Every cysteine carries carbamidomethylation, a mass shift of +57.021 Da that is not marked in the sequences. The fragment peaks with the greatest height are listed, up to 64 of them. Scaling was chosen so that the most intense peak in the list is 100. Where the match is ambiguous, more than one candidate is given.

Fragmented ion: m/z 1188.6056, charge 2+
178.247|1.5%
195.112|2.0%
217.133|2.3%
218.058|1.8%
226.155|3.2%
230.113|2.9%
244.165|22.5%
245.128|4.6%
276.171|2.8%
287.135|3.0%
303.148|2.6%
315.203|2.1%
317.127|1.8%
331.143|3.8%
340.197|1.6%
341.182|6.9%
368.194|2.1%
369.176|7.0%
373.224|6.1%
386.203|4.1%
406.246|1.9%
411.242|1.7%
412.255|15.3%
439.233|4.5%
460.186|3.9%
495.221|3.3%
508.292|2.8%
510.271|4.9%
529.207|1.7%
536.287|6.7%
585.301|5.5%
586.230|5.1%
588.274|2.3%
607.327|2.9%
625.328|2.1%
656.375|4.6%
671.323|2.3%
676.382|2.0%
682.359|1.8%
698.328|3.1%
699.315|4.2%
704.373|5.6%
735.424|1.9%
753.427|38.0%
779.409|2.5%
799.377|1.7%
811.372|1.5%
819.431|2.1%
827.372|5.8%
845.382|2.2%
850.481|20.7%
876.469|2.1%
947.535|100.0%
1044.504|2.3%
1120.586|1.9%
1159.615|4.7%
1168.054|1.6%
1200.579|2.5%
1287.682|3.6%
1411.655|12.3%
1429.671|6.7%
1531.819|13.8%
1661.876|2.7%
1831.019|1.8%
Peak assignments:
| m/z | ion |
|---|---|
| 244.165 | y2 +PK |
| 315.203 | y3 +A |
| 412.255 | y4 +P |
| 656.375 | y6 +PF |
| 753.427 | y7 +P |
| 850.481 | y8 +P |
| 947.535 | y9 +P |
| 1159.615 | y11 +PD |
| 1531.819 | y14 +PFK |
| 230.113 | b2 +QT |
| 287.135 | b3 +G |
| 386.203 | b4 +V |
| 845.382 | b8 |
| 1429.671 | b13 |
| 226.155 | y2-H2O |
| 368.194 | b4-H2O |
| 369.176 | b4-NH3 |
| 529.207 | b5-NH3 |
| 586.230 | b6-NH3 |
| 698.328 | b7-H2O |
| 699.315 | b7-NH3 |
| 827.372 | b8-H2O |
| 1200.579 | b11-NH3 |
| 1411.655 | b13-H2O |
| 195.112 | int PP |
| 217.133 | int PF-CO |
| 218.058 | int CG |
| 245.128 | int PF |
| 276.171 | int FK |
| 317.127 | int GVC |
| 331.143 | int CGI |
| 341.182 | int KPD |
| 373.224 | int PFK |
| 439.233 | int PPPF |
| 460.186 | int CGIE |
| 510.271 | int PPFPA |
| 536.287 | int PPPPF |
| 585.301 | int PFKPD |
| 607.327 | int PPPFPA |
| 682.359 | int PFKPDP |
Best hit: QTGVCGIEPFKPDPPPPFPAPK
Confidence: 99%
Competing matches: n/a
Elemental formula: C111H166N26O30S
Error: -0.7 ppm
Share of listed intensity explained: 86%
Backbone bonds with an ion: 12 of 21
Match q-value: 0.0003
Order not fixed by the main ion series: Q1-T2, C5-E8, P9-K11, P12-D13, P17-F18, P21-K22

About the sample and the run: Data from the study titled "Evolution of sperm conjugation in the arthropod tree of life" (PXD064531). The digesting enzyme was trypsin. MS used: Orbitrap Fusion Lumos.